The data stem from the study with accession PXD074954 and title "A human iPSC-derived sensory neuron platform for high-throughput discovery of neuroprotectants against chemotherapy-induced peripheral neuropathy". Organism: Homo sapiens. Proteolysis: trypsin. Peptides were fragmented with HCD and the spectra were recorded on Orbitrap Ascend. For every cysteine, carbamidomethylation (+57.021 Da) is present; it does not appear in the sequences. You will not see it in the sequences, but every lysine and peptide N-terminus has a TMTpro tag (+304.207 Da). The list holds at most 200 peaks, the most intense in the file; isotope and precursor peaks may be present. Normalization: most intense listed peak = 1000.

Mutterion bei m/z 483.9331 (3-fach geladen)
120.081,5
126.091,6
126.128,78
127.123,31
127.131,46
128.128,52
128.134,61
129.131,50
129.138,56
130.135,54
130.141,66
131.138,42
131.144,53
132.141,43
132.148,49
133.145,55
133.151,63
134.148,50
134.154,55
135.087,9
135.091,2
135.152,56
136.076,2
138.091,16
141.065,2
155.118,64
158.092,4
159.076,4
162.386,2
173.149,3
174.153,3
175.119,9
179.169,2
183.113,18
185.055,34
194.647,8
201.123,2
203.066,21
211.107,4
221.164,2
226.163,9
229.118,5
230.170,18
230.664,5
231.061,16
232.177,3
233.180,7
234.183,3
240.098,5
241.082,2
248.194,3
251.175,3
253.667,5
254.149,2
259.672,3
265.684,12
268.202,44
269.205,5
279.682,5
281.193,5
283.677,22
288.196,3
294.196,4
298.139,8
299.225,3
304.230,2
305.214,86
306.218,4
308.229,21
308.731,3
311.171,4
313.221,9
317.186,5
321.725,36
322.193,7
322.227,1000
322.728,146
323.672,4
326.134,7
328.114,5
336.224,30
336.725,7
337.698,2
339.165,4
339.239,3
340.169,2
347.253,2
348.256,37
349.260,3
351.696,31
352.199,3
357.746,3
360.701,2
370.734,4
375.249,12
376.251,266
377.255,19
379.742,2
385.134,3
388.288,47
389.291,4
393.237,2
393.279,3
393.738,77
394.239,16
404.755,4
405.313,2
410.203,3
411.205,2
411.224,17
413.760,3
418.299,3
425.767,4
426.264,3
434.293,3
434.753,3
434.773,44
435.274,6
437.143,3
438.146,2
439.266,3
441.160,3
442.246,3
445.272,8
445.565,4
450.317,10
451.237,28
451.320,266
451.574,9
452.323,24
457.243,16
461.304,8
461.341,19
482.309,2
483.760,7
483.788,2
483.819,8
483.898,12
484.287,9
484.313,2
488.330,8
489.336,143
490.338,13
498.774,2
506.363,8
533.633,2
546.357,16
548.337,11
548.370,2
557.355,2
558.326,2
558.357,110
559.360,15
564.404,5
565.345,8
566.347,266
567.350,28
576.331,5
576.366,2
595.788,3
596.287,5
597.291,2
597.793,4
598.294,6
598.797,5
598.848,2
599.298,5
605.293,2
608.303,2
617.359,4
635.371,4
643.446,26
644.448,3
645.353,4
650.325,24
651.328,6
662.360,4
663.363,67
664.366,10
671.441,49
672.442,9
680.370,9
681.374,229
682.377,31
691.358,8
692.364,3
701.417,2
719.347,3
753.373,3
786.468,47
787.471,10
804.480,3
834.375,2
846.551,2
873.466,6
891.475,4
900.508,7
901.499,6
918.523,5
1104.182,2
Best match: ALS(+79.97)LDDK, 0.99
Modified residues: phosphorylation on S3 | Molecular formula: C48[13C]14H107N10[15N]4O22P | Precursor mass error: +0.1 ppm | Matched intensity: 55% | Bond coverage: 5 of 6 | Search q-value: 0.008
Peaks accounted for:
451.32 y1
226.16 y1^2+
566.35 y2
283.68 y2^2+
681.37 y3
376.25 b1
489.34 b2
434.29 y1-17
548.34 y2-18
663.36 y3-18
558.36 b3-98
671.44 b4-98
786.47 b5-98
901.50 b6-98
348.26 a1
461.34 a2
201.12 int(LD-28)
203.07 int(DD-28)
229.12 int(LD)
231.06 int(DD)
305.21 whole tag
126.13 tag reporter
127.12 tag reporter
127.13 tag reporter
128.13 tag reporter
128.13 tag reporter
129.13 tag reporter
129.14 tag reporter
130.14 tag reporter
130.14 tag reporter
131.14 tag reporter
131.14 tag reporter
132.14 tag reporter
132.15 tag reporter
133.15 tag reporter
133.15 tag reporter
134.15 tag reporter
134.15 tag reporter
135.15 tag reporter
306.22 whole tag isotope
349.26 a1 isotope
377.26 b1 isotope
452.32 y1 isotope
490.34 b2 isotope
559.36 b3-98 isotope
567.35 y2 isotope
664.37 y3-18 isotope
672.44 b4-98 isotope
682.38 y3 isotope
787.47 b5-98 isotope